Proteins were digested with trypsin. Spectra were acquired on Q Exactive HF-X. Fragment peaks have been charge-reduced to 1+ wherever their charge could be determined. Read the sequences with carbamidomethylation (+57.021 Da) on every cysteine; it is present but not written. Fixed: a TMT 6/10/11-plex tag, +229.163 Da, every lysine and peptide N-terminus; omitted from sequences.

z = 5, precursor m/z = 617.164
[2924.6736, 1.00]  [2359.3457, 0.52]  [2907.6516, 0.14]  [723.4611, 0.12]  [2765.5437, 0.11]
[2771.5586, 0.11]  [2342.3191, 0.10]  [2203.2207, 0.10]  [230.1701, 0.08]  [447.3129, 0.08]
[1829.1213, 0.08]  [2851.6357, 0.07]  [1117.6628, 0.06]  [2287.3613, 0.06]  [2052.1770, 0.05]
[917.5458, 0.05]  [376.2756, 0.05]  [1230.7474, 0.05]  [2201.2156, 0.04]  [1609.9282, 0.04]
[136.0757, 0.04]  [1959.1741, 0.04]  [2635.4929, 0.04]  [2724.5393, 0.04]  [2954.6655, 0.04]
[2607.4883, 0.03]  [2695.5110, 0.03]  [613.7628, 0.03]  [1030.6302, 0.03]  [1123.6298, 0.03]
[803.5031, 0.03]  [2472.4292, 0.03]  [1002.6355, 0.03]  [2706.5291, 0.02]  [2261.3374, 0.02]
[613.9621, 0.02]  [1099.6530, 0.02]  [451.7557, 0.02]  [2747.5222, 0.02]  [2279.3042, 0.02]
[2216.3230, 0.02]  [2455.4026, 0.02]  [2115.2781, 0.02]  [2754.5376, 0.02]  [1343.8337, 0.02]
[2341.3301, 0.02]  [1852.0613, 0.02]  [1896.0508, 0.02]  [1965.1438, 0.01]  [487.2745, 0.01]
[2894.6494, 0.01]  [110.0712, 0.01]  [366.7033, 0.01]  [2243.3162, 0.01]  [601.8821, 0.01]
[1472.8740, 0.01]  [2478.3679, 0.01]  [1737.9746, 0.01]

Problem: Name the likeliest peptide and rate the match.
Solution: SKENISLLEKEREDLYAK
How sure: 99%
Alternatives: none close

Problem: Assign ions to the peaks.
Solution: [(376.2756, "y1"), (447.3129, "y2"), (723.4611, "y4"), (1123.6298, "y7"), (1609.9282, "y9"), (1852.0613, "y11"), (1965.1438, "y12"), (2052.1770, "y13"), (2279.3042, "y15"), (803.5031, "b3"), (917.5458, "b4"), (1030.6302, "b5"), (1117.6628, "b6"), (1230.7474, "b7"), (1343.8337, "b8"), (1472.8740, "b9"), (1959.1741, "b11"), (2115.2781, "b12"), (2359.3457, "b14"), (2472.4292, "b15"), (2635.4929, "b16"), (2706.5291, "b17"), (1099.6530, "b6-18"), (2341.3301, "b14-18"), (2342.3191, "b14-17"), (2455.4026, "b15-17"), (1002.6355, "a5"), (2607.4883, "a16"), (613.7628, "prec-17^5"), (136.0757, "imm. Y"), (230.1701, "cleaved tag"), (613.9621, "prec-17^5 isotope")]